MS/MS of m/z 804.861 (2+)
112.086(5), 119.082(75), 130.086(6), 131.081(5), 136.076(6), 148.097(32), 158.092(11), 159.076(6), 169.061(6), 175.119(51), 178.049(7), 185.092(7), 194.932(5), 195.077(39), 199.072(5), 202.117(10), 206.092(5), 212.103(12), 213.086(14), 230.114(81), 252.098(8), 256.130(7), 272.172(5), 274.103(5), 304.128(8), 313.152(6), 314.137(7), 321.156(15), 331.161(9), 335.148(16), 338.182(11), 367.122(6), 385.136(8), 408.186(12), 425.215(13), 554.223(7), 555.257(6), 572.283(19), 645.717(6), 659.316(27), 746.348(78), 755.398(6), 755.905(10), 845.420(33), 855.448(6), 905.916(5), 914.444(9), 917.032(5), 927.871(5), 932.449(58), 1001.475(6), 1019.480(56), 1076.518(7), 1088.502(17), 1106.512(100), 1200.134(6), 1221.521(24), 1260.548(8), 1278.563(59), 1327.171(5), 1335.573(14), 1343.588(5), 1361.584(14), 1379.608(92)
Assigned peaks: 175.119 y1 | 338.182 y2 | 425.215 y3 | 572.283 y4 | 659.316 y5 | 746.348 y6 | 845.420 y7 | 932.449 y8 | 1019.480 y9 | 1106.512 y10 | 1278.563 y12 | 1379.608 y13 | 230.114 b2 | 331.161 b3 | 158.092 y1-NH3 | 321.156 y2-NH3 | 408.186 y3-NH3 | 555.257 y4-NH3 | 914.444 y8-H2O | 1001.475 y9-H2O | 1088.502 y10-H2O | 1260.548 y12-H2O | 212.103 b2-H2O | 213.086 b2-NH3 | 313.152 b3-H2O | 314.137 b3-NH3 | 202.117 a2 | 131.081 int. TG-CO | 159.076 int. TG | 274.103 int. TGD | 112.086 R-NH3 immonium | 136.076 Y immonium
Proposed sequence: TQTGDSSSVSSFSYR 99%
Molecular formula: C66H101N19O28; Measured neutral mass: 1607.707 Da

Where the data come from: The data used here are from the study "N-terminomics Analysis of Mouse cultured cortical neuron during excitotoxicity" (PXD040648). The sample was sourced from Mus musculus. Recorded for this sample: strain: C57BL/6; material: primary cortical neurons (embryonic, 7 days in vitro); medium: neurobasal medium with B27; extract: N-terminal peptide enrichment (TAILS); fraction: fraction 1. The proteins underwent trypsin digestion. The instrument was LTQ Orbitrap, and the fragmentation method was HCD.